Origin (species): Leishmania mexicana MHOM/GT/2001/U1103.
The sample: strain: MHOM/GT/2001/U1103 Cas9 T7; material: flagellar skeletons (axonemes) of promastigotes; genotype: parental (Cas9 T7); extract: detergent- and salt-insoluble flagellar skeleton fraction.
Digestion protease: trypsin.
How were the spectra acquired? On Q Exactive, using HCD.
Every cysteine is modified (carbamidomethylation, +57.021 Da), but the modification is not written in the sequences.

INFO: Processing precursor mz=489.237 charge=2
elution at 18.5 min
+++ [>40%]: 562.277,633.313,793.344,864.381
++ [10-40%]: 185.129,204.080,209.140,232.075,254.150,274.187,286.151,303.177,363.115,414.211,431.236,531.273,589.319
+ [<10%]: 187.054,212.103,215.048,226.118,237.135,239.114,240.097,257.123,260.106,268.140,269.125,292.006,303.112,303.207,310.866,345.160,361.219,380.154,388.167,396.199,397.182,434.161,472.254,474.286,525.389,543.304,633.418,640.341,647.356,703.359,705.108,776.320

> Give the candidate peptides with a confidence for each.
LACAMQQR
Match probability: 99%
Lower-ranked matches: none found

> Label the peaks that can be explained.
ion	m/z
b2	185.13
internal AC-CO	204.08
internal AC	232.08
internal QQ	257.12
internal MQ	260.11
y2-NH3	286.15
internal ACA	303.11
y2	303.18
b3	345.16
internal CAM	363.12
internal MQQ	388.17
y3-NH3	414.21
y3	431.24
y4	562.28
y5	633.31
y6-NH3	776.32
y6	793.34
y7	864.38

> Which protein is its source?
Uncharacterized protein (LMXM_06_0330, E9AKR1), residues 881 to 888.

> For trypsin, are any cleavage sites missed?
Missed sites: 0.

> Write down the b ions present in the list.
b2 and b3.

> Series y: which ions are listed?
y2, y3, y4, y5, y6 and y7.